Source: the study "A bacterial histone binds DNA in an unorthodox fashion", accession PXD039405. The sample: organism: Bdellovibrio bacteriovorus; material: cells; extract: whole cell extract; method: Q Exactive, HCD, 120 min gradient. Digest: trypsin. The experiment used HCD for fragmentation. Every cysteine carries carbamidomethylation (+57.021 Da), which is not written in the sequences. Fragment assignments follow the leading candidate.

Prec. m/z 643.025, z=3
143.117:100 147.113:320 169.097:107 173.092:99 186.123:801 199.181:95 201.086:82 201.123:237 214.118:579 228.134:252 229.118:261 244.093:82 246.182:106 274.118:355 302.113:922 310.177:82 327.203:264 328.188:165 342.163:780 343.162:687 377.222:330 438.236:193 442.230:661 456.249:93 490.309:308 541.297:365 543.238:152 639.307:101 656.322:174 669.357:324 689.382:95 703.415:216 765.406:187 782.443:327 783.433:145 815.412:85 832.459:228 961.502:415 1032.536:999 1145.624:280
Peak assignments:
| m/z | ion |
|---|---|
| 1032.536 | y9 |
| 186.123 | a2 |
| 343.162 | b3 |
| 442.230 | b4 |
| 214.118 | b2 |
| 961.502 | y8 |
| 541.297 | b5 |
| 377.222 | y3 |
| 782.443 | b7 |
| 669.357 | b6 |
| 147.113 | y1 |
| 490.309 | y4 |
| 1145.624 | y10 |
| 327.203 | VVQ internal |
| 229.118 | VE internal |
| 228.134 | VQ internal |
| 201.123 | VE-CO internal |
| 832.459 | y7 |
| 703.415 | y6 |
| 328.188 | VEV internal |
| 246.182 | y2 |
| 173.092 | AE-CO internal |
| 244.093 | EN internal |
| 201.086 | AE internal |
| 310.177 | VEV-H2O internal |
Proposed peptide: NVEVVQIIAEENVLMVK
Confidence in the match: 99%
PTMs: none; Formula: C85H147N21O27S; Cleavages seen: 14 of 16; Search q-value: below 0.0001; Protein: Large ribosomal subunit protein uL3 (rplC, Q6MJ15); Measured neutral mass: 1926.053 Da; Residues the ladder does not order: N1-V2, N12-V13